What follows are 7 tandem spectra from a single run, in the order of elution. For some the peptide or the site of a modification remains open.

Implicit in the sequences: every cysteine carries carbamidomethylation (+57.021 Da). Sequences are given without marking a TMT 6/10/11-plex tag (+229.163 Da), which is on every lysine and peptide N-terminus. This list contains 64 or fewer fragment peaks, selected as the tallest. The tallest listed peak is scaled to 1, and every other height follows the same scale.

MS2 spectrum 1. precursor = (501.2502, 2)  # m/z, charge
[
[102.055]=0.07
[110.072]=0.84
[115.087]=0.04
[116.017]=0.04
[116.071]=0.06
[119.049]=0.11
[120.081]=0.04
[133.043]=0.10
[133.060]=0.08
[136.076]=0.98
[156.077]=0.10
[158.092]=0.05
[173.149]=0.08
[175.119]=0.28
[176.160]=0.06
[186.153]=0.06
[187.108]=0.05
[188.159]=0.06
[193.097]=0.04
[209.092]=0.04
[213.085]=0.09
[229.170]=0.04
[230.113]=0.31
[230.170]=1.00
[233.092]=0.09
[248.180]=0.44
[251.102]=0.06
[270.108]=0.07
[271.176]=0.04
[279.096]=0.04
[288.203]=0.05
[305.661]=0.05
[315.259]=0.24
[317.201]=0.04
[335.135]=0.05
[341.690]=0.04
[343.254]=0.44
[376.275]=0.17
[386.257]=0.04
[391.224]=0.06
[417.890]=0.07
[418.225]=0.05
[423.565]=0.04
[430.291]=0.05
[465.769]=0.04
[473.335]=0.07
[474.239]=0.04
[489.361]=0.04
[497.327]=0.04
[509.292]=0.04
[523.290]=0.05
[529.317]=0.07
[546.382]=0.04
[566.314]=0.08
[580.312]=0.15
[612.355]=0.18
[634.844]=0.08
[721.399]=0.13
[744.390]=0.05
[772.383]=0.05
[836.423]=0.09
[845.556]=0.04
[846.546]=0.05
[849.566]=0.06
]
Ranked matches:
- IPGDCPN (95%)
Molecular formula: C39[13C]4H69N10[15N]O14S; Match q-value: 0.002
Ion assignments:
[
[102.055]=0.07 [unknown]
[110.072]=0.84 [unknown]
[115.087]=0.04 [unknown]
[116.017]=0.04 [unknown]
[116.071]=0.06 [unknown]
[119.049]=0.11 [unknown]
[120.081]=0.04 [unknown]
[133.043]=0.10 [Imm-C(cam)]
[133.060]=0.08 [y(1)]
[136.076]=0.98 [unknown]
[156.077]=0.10 [unknown]
[158.092]=0.05 [unknown]
[173.149]=0.08 [unknown]
[175.119]=0.28 [unknown]
[176.160]=0.06 [unknown]
[186.153]=0.06 [unknown]
[187.108]=0.05 [unknown]
[188.159]=0.06 [unknown]
[193.097]=0.04 [unknown]
[209.092]=0.04 [unknown]
[213.085]=0.09 [y(2)-NH3]
[229.170]=0.04 [unknown]
[230.113]=0.31 [y(2)]
[230.170]=1.00 [intact tag]
[233.092]=0.09 [unknown]
[248.180]=0.44 [unknown]
[251.102]=0.06 [unknown]
[270.108]=0.07 [unknown]
[271.176]=0.04 [unknown]
[279.096]=0.04 [unknown]
[288.203]=0.05 [unknown]
[305.661]=0.05 [unknown]
[315.259]=0.24 [a(1)]
[317.201]=0.04 [unknown]
[335.135]=0.05 [unknown]
[341.690]=0.04 [unknown]
[343.254]=0.44 [b(1)]
[376.275]=0.17 [unknown]
[386.257]=0.04 [unknown]
[391.224]=0.06 [unknown]
[417.890]=0.07 [unknown]
[418.225]=0.05 [unknown]
[423.565]=0.04 [unknown]
[430.291]=0.05 [unknown]
[465.769]=0.04 [unknown]
[473.335]=0.07 [unknown]
[474.239]=0.04 [unknown]
[489.361]=0.04 [unknown]
[497.327]=0.04 [b(3)]
[509.292]=0.04 [unknown]
[523.290]=0.05 [unknown]
[529.317]=0.07 [unknown]
[546.382]=0.04 [unknown]
[566.314]=0.08 [unknown]
[580.312]=0.15 [unknown]
[612.355]=0.18 [b(4)]
[634.844]=0.08 [unknown]
[721.399]=0.13 [unknown]
[744.390]=0.05 [a(5)]
[772.383]=0.05 [b(5)]
[836.423]=0.09 [unknown]
[845.556]=0.04 [unknown]
[846.546]=0.05 [unknown]
[849.566]=0.06 [unknown]
]

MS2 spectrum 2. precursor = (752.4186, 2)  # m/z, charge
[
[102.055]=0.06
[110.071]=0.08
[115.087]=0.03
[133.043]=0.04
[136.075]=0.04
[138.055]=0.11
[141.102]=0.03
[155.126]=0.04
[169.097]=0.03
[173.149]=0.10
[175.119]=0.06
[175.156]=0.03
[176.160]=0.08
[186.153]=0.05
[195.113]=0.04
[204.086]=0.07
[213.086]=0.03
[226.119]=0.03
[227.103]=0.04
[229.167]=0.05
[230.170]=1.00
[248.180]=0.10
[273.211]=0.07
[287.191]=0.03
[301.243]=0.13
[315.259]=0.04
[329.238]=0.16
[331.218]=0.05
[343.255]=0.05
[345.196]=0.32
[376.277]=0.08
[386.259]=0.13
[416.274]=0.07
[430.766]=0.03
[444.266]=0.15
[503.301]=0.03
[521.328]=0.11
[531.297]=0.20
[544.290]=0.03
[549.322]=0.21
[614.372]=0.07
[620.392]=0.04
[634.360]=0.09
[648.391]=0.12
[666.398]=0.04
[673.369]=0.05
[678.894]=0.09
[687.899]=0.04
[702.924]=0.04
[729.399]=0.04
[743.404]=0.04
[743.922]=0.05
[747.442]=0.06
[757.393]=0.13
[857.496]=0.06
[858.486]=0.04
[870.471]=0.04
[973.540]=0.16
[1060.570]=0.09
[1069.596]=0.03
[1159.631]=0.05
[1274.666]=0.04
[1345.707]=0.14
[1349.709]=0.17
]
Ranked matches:
- DVSVGLVCRNR (35%)
Ion assignments:
[
[102.055]=0.06 [unknown]
[110.071]=0.08 [unknown]
[115.087]=0.03 [unknown]
[133.043]=0.04 [Imm-C(cam)]
[136.075]=0.04 [unknown]
[138.055]=0.11 [unknown]
[141.102]=0.03 [unknown]
[155.126]=0.04 [unknown]
[169.097]=0.03 [unknown]
[173.149]=0.10 [unknown]
[175.119]=0.06 [y(1)]
[175.156]=0.03 [unknown]
[176.160]=0.08 [unknown]
[186.153]=0.05 [unknown]
[195.113]=0.04 [unknown]
[204.086]=0.07 [unknown]
[213.086]=0.03 [unknown]
[226.119]=0.03 [unknown]
[227.103]=0.04 [unknown]
[229.167]=0.05 [unknown]
[230.170]=1.00 [intact tag]
[248.180]=0.10 [unknown]
[273.211]=0.07 [unknown]
[287.191]=0.03 [unknown]
[301.243]=0.13 [unknown]
[315.259]=0.04 [unknown]
[329.238]=0.16 [unknown]
[331.218]=0.05 [unknown]
[343.255]=0.05 [unknown]
[345.196]=0.32 [b(1)]
[376.277]=0.08 [unknown]
[386.259]=0.13 [unknown]
[416.274]=0.07 [a(2)]
[430.766]=0.03 [unknown]
[444.266]=0.15 [b(2)]
[503.301]=0.03 [a(3)]
[521.328]=0.11 [unknown]
[531.297]=0.20 [b(3)]
[544.290]=0.03 [unknown]
[549.322]=0.21 [unknown]
[614.372]=0.07 [unknown]
[620.392]=0.04 [unknown]
[634.360]=0.09 [unknown]
[648.391]=0.12 [unknown]
[666.398]=0.04 [unknown]
[673.369]=0.05 [unknown]
[678.894]=0.09 [unknown]
[687.899]=0.04 [unknown]
[702.924]=0.04 [unknown]
[729.399]=0.04 [unknown]
[743.404]=0.04 [precursor-H2O++]
[743.922]=0.05 [unknown]
[747.442]=0.06 [unknown]
[757.393]=0.13 [unknown]
[857.496]=0.06 [unknown]
[858.486]=0.04 [unknown]
[870.471]=0.04 [unknown]
[973.540]=0.16 [y(8)]
[1060.570]=0.09 [y(9)]
[1069.596]=0.03 [unknown]
[1159.631]=0.05 [y(10)]
[1274.666]=0.04 [unknown]
[1345.707]=0.14 [unknown]
[1349.709]=0.17 [unknown]
]

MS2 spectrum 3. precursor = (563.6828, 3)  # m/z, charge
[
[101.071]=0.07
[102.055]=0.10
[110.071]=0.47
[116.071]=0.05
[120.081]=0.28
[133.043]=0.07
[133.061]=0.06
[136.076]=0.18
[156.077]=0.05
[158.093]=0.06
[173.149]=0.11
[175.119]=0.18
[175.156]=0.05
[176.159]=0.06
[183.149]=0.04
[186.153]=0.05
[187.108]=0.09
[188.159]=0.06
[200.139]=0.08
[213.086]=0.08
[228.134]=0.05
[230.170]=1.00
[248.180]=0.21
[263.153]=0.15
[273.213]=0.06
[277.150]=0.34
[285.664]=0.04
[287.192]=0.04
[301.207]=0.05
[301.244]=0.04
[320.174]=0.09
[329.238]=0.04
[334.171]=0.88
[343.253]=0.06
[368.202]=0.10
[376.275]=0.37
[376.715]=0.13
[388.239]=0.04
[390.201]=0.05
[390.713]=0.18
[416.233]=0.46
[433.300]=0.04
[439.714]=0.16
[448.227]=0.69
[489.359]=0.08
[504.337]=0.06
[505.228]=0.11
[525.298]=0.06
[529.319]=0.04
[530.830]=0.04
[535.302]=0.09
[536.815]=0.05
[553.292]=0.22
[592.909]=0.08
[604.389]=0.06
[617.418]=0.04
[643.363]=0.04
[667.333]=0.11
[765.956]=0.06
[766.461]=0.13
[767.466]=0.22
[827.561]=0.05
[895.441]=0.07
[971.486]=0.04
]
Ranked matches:
- CDKPLLQK (80%)
Ion assignments:
[
[101.071]=0.07 [Imm-Q]
[102.055]=0.10 [unknown]
[110.071]=0.47 [unknown]
[116.071]=0.05 [unknown]
[120.081]=0.28 [unknown]
[133.043]=0.07 [Imm-C(cam)]
[133.061]=0.06 [unknown]
[136.076]=0.18 [unknown]
[156.077]=0.05 [unknown]
[158.093]=0.06 [unknown]
[173.149]=0.11 [unknown]
[175.119]=0.18 [unknown]
[175.156]=0.05 [unknown]
[176.159]=0.06 [unknown]
[183.149]=0.04 [unknown]
[186.153]=0.05 [unknown]
[187.108]=0.09 [unknown]
[188.159]=0.06 [unknown]
[200.139]=0.08 [unknown]
[213.086]=0.08 [unknown]
[228.134]=0.05 [unknown]
[230.170]=1.00 [intact tag]
[248.180]=0.21 [unknown]
[263.153]=0.15 [unknown]
[273.213]=0.06 [unknown]
[277.150]=0.34 [unknown]
[285.664]=0.04 [unknown]
[287.192]=0.04 [unknown]
[301.207]=0.05 [unknown]
[301.244]=0.04 [unknown]
[320.174]=0.09 [unknown]
[329.238]=0.04 [unknown]
[334.171]=0.88 [unknown]
[343.253]=0.06 [unknown]
[368.202]=0.10 [unknown]
[376.275]=0.37 [y(1)]
[376.715]=0.13 [unknown]
[388.239]=0.04 [unknown]
[390.201]=0.05 [b(1)]
[390.713]=0.18 [unknown]
[416.233]=0.46 [unknown]
[433.300]=0.04 [unknown]
[439.714]=0.16 [unknown]
[448.227]=0.69 [unknown]
[489.359]=0.08 [unknown]
[504.337]=0.06 [y(2)]
[505.228]=0.11 [b(2)]
[525.298]=0.06 [unknown]
[529.319]=0.04 [unknown]
[530.830]=0.04 [unknown]
[535.302]=0.09 [unknown]
[536.815]=0.05 [b(5)++]
[553.292]=0.22 [unknown]
[592.909]=0.08 [y(6)++]
[604.389]=0.06 [unknown]
[617.418]=0.04 [y(3)]
[643.363]=0.04 [unknown]
[667.333]=0.11 [unknown]
[765.956]=0.06 [unknown]
[766.461]=0.13 [unknown]
[767.466]=0.22 [unknown]
[827.561]=0.05 [y(5)]
[895.441]=0.07 [unknown]
[971.486]=0.04 [unknown]
]

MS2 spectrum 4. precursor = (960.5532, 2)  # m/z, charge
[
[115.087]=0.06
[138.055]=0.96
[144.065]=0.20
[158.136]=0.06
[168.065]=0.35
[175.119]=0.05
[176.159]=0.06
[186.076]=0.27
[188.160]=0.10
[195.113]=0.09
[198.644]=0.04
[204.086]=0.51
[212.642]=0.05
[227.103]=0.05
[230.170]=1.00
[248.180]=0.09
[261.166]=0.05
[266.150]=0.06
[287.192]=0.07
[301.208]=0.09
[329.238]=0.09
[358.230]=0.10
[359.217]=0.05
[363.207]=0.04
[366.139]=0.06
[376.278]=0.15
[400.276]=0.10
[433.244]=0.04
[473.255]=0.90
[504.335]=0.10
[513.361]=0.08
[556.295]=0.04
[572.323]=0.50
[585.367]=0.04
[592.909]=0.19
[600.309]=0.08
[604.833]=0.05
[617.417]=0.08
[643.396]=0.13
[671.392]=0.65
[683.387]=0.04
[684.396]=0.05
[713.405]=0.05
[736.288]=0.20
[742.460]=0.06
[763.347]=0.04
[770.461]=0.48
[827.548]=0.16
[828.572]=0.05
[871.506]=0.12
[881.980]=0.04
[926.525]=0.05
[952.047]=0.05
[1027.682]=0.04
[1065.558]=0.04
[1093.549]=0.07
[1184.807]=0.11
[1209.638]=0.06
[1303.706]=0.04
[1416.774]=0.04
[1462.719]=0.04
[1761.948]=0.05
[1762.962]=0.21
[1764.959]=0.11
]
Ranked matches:
- ACCDKPLLQK (75%)
Ion assignments:
[
[115.087]=0.06 [unknown]
[138.055]=0.96 [unknown]
[144.065]=0.20 [unknown]
[158.136]=0.06 [unknown]
[168.065]=0.35 [unknown]
[175.119]=0.05 [unknown]
[176.159]=0.06 [unknown]
[186.076]=0.27 [unknown]
[188.160]=0.10 [unknown]
[195.113]=0.09 [unknown]
[198.644]=0.04 [unknown]
[204.086]=0.51 [unknown]
[212.642]=0.05 [unknown]
[227.103]=0.05 [unknown]
[230.170]=1.00 [intact tag]
[248.180]=0.09 [unknown]
[261.166]=0.05 [unknown]
[266.150]=0.06 [unknown]
[287.192]=0.07 [unknown]
[301.208]=0.09 [b(1)]
[329.238]=0.09 [unknown]
[358.230]=0.10 [unknown]
[359.217]=0.05 [unknown]
[363.207]=0.04 [unknown]
[366.139]=0.06 [unknown]
[376.278]=0.15 [y(1)]
[400.276]=0.10 [unknown]
[433.244]=0.04 [a(2)]
[473.255]=0.90 [unknown]
[504.335]=0.10 [y(2)]
[513.361]=0.08 [unknown]
[556.295]=0.04 [unknown]
[572.323]=0.50 [unknown]
[585.367]=0.04 [unknown]
[592.909]=0.19 [y(6)++]
[600.309]=0.08 [unknown]
[604.833]=0.05 [unknown]
[617.417]=0.08 [y(3)]
[643.396]=0.13 [unknown]
[671.392]=0.65 [unknown]
[683.387]=0.04 [unknown]
[684.396]=0.05 [unknown]
[713.405]=0.05 [unknown]
[736.288]=0.20 [b(4)]
[742.460]=0.06 [unknown]
[763.347]=0.04 [unknown]
[770.461]=0.48 [unknown]
[827.548]=0.16 [y(5)]
[828.572]=0.05 [unknown]
[871.506]=0.12 [unknown]
[881.980]=0.04 [unknown]
[926.525]=0.05 [unknown]
[952.047]=0.05 [precursor-NH3++]
[1027.682]=0.04 [unknown]
[1065.558]=0.04 [a(5)]
[1093.549]=0.07 [b(5)]
[1184.807]=0.11 [y(6)]
[1209.638]=0.06 [unknown]
[1303.706]=0.04 [b(7)]
[1416.774]=0.04 [b(8)]
[1462.719]=0.04 [unknown]
[1761.948]=0.05 [unknown]
[1762.962]=0.21 [unknown]
[1764.959]=0.11 [unknown]
]

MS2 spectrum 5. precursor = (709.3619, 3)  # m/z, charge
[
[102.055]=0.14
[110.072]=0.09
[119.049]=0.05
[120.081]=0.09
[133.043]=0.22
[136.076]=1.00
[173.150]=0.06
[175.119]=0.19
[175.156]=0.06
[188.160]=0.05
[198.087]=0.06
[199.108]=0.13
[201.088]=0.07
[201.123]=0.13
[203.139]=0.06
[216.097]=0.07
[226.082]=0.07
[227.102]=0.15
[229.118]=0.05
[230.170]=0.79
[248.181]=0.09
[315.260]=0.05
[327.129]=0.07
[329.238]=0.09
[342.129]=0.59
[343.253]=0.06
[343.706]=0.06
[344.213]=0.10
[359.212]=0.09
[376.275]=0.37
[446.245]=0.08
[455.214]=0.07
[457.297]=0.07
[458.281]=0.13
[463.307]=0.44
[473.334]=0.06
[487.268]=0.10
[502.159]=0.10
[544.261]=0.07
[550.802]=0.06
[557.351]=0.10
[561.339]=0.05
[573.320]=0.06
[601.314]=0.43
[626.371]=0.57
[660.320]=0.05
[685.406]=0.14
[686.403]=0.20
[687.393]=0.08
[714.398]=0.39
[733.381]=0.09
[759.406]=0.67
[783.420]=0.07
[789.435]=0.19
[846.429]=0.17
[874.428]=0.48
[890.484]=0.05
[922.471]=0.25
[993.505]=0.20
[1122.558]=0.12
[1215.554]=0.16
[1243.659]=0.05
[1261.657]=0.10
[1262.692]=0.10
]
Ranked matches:
- VEVSDYAENTYYSK (99%)
Molecular formula: C90[13C]8H146N18[15N]2O32; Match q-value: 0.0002
Ion assignments:
[
[102.055]=0.14 [Imm-E]
[110.072]=0.09 [unknown]
[119.049]=0.05 [unknown]
[120.081]=0.09 [unknown]
[133.043]=0.22 [unknown]
[136.076]=1.00 [Imm-Y]
[173.150]=0.06 [unknown]
[175.119]=0.19 [unknown]
[175.156]=0.06 [unknown]
[188.160]=0.05 [unknown]
[198.087]=0.06 [unknown]
[199.108]=0.13 [unknown]
[201.088]=0.07 [unknown]
[201.123]=0.13 [unknown]
[203.139]=0.06 [unknown]
[216.097]=0.07 [unknown]
[226.082]=0.07 [unknown]
[227.102]=0.15 [unknown]
[229.118]=0.05 [unknown]
[230.170]=0.79 [intact tag]
[248.181]=0.09 [unknown]
[315.260]=0.05 [unknown]
[327.129]=0.07 [unknown]
[329.238]=0.09 [b(1)]
[342.129]=0.59 [unknown]
[343.253]=0.06 [unknown]
[343.706]=0.06 [unknown]
[344.213]=0.10 [unknown]
[359.212]=0.09 [unknown]
[376.275]=0.37 [y(1)]
[446.245]=0.08 [unknown]
[455.214]=0.07 [unknown]
[457.297]=0.07 [unknown]
[458.281]=0.13 [b(2)]
[463.307]=0.44 [y(2)]
[473.334]=0.06 [unknown]
[487.268]=0.10 [unknown]
[502.159]=0.10 [unknown]
[544.261]=0.07 [unknown]
[550.802]=0.06 [unknown]
[557.351]=0.10 [b(3)]
[561.339]=0.05 [unknown]
[573.320]=0.06 [unknown]
[601.314]=0.43 [unknown]
[626.371]=0.57 [y(3)]
[660.320]=0.05 [unknown]
[685.406]=0.14 [unknown]
[686.403]=0.20 [unknown]
[687.393]=0.08 [unknown]
[714.398]=0.39 [unknown]
[733.381]=0.09 [unknown]
[759.406]=0.67 [b(5)]
[783.420]=0.07 [unknown]
[789.435]=0.19 [y(4)]
[846.429]=0.17 [unknown]
[874.428]=0.48 [unknown]
[890.484]=0.05 [y(5)]
[922.471]=0.25 [b(6)]
[993.505]=0.20 [b(7)]
[1122.558]=0.12 [b(8)]
[1215.554]=0.16 [unknown]
[1243.659]=0.05 [unknown]
[1261.657]=0.10 [unknown]
[1262.692]=0.10 [unknown]
]

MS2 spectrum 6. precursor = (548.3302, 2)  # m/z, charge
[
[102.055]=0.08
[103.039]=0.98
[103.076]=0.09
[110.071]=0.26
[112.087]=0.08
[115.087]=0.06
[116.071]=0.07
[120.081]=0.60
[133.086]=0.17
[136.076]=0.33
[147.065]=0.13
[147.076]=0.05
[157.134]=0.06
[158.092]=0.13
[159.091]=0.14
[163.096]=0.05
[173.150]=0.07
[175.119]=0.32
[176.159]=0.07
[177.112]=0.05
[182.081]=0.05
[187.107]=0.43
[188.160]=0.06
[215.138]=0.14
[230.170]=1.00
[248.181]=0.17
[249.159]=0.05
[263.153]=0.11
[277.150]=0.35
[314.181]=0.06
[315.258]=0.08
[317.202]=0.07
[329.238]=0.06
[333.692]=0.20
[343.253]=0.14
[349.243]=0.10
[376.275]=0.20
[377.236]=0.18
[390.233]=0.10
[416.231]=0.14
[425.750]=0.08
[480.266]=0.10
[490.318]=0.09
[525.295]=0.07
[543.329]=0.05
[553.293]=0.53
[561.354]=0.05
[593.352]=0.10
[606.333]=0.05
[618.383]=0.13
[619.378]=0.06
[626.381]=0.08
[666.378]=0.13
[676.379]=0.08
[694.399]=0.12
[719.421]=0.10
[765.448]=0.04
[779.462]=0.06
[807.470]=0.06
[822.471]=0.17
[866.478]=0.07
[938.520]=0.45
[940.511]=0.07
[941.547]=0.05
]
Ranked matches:
- FIAGFGVR (99%)
Molecular formula: C50[13C]4H83N12[15N]O11; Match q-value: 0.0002
Ion assignments:
[
[102.055]=0.08 [unknown]
[103.039]=0.98 [unknown]
[103.076]=0.09 [unknown]
[110.071]=0.26 [unknown]
[112.087]=0.08 [Imm-R-NH3]
[115.087]=0.06 [unknown]
[116.071]=0.07 [unknown]
[120.081]=0.60 [Imm-F]
[133.086]=0.17 [unknown]
[136.076]=0.33 [unknown]
[147.065]=0.13 [unknown]
[147.076]=0.05 [unknown]
[157.134]=0.06 [unknown]
[158.092]=0.13 [y(1)-NH3]
[159.091]=0.14 [unknown]
[163.096]=0.05 [unknown]
[173.150]=0.07 [unknown]
[175.119]=0.32 [y(1)]
[176.159]=0.07 [unknown]
[177.112]=0.05 [unknown]
[182.081]=0.05 [unknown]
[187.107]=0.43 [unknown]
[188.160]=0.06 [unknown]
[215.138]=0.14 [unknown]
[230.170]=1.00 [intact tag]
[248.181]=0.17 [unknown]
[249.159]=0.05 [unknown]
[263.153]=0.11 [unknown]
[277.150]=0.35 [unknown]
[314.181]=0.06 [y(3)-NH3]
[315.258]=0.08 [unknown]
[317.202]=0.07 [unknown]
[329.238]=0.06 [unknown]
[333.692]=0.20 [unknown]
[343.253]=0.14 [unknown]
[349.243]=0.10 [a(1)]
[376.275]=0.20 [unknown]
[377.236]=0.18 [b(1)]
[390.233]=0.10 [unknown]
[416.231]=0.14 [unknown]
[425.750]=0.08 [unknown]
[480.266]=0.10 [unknown]
[490.318]=0.09 [b(2)]
[525.295]=0.07 [unknown]
[543.329]=0.05 [unknown]
[553.293]=0.53 [unknown]
[561.354]=0.05 [b(3)]
[593.352]=0.10 [unknown]
[606.333]=0.05 [y(6)]
[618.383]=0.13 [b(4)]
[619.378]=0.06 [unknown]
[626.381]=0.08 [unknown]
[666.378]=0.13 [unknown]
[676.379]=0.08 [unknown]
[694.399]=0.12 [unknown]
[719.421]=0.10 [y(7)]
[765.448]=0.04 [b(5)]
[779.462]=0.06 [unknown]
[807.470]=0.06 [unknown]
[822.471]=0.17 [b(6)]
[866.478]=0.07 [unknown]
[938.520]=0.45 [unknown]
[940.511]=0.07 [unknown]
[941.547]=0.05 [unknown]
]

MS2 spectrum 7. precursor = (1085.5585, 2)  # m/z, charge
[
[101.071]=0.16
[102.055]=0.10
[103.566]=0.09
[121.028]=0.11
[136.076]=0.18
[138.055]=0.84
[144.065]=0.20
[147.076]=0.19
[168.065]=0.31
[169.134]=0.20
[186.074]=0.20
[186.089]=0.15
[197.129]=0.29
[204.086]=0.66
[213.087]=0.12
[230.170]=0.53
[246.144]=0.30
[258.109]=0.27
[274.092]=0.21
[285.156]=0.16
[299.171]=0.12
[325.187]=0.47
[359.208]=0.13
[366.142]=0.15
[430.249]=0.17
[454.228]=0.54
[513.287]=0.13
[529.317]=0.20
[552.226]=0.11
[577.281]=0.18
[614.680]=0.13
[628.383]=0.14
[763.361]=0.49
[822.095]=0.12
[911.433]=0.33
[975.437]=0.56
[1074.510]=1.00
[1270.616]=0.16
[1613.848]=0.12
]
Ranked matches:
- AEM(+15.99)WPDVPVQELGQVVQ (98%)
Molecular formula: C94[13C]4H153N22[15N]O30S; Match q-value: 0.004
Ion assignments:
[
[101.071]=0.16 [Imm-Q]
[102.055]=0.10 [Imm-E]
[103.566]=0.09 [unknown]
[121.028]=0.11 [unknown]
[136.076]=0.18 [unknown]
[138.055]=0.84 [unknown]
[144.065]=0.20 [unknown]
[147.076]=0.19 [y(1)]
[168.065]=0.31 [unknown]
[169.134]=0.20 [unknown]
[186.074]=0.20 [unknown]
[186.089]=0.15 [unknown]
[197.129]=0.29 [unknown]
[204.086]=0.66 [unknown]
[213.087]=0.12 [unknown]
[230.170]=0.53 [intact tag]
[246.144]=0.30 [y(2)]
[258.109]=0.27 [unknown]
[274.092]=0.21 [unknown]
[285.156]=0.16 [internal GQV]
[299.171]=0.12 [internal LGQ]
[325.187]=0.47 [internal PVQ]
[359.208]=0.13 [unknown]
[366.142]=0.15 [unknown]
[430.249]=0.17 [b(2)]
[454.228]=0.54 [internal PVQE]
[513.287]=0.13 [b(3)-CH4SO]
[529.317]=0.20 [unknown]
[552.226]=0.11 [unknown]
[577.281]=0.18 [b(3)]
[614.680]=0.13 [unknown]
[628.383]=0.14 [unknown]
[763.361]=0.49 [b(4)]
[822.095]=0.12 [unknown]
[911.433]=0.33 [unknown]
[975.437]=0.56 [b(6)]
[1074.510]=1.00 [b(7)]
[1270.616]=0.16 [b(9)]
[1613.848]=0.12 [unknown]
]

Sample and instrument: Organism of origin: Equus caballus. The study asks how the salivary proteome of horses changes with acute abdominal disease, to find possible biomarkers. Saliva from diseased horses and healthy horses was labelled with TMT 6-plex and run in multiplexed sets, each containing a pooled internal standard. Saliva collected by Salivette; acetone precipitation, DTT reduction, iodoacetamide alkylation, trypsin digestion, TMT 6-plex labelling with pooled internal standard; nano-LC (UltiMate 3000 RSLCnano) with Q Exactive Plus MS/MS. Sample details: material: saliva; mixed conditions: acute abdominal disease and healthy horses with pooled internal standard. The digestion used trypsin. Instrument = Q Exactive Plus.